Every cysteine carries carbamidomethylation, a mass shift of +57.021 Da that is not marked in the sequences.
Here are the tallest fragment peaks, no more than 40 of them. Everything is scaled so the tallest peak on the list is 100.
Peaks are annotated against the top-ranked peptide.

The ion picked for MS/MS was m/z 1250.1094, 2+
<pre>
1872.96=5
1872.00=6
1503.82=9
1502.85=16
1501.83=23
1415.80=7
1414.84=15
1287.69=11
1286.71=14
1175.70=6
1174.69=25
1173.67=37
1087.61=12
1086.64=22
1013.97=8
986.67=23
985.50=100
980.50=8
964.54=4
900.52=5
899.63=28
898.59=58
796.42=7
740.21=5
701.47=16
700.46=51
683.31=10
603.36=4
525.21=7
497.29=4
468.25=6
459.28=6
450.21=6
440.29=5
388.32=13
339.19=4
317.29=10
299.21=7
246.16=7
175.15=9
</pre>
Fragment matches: y(1) 175.15; y(2) 246.16; y(3) 317.29; y(4) 388.32; y(5) 459.28; y(7) 603.36; y(8) 700.46; y(10) 898.59; y(11) 985.50; y(12) 1086.64; y(13) 1173.67; y(14) 1286.71; y(15) 1414.84; y(16) 1501.83; y(19) 1872.00; y(3)-H2O 299.21; y(8)-NH3 683.31; b(10)-H2O 980.50; y(8) M+1 701.47; y(10) M+1 899.63; y(11) M+1 986.67; y(12) M+1 1087.61; y(13) M+1 1174.69; y(14) M+1 1287.69; y(15) M+1 1415.80; y(16) M+1 1502.85; y(19) M+1 1872.96
Best hit: SGSLEGPPSWSQLSTSPTPGSAAAAR
Chance of being right: 99%
Other candidates: -
PTMs: none
Calculated mass: 2498.2037 Da
Precursor error: +0.2 ppm
Matched intensity: 88%
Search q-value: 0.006
Taxon: Homo sapiens
Precursor neutral mass: 2498.204 Da
Peptide ends: one end was not made by the enzyme

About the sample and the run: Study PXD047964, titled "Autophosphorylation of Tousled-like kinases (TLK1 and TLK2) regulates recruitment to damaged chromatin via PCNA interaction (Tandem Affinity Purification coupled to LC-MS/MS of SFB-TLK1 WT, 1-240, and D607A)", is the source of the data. The sample was sourced from Homo sapiens. Conditions of this sample: strain: HEK293T; material: cells; treatment: tandem affinity purification with SFB-TLK1 bait; extract: streptavidin and S-protein affinity purified complexes. Proteins were subjected to digestion with trypsin. Instrument | Orbitrap Fusion Lumos. MS2 resolution: low (0.5 m/z tolerance).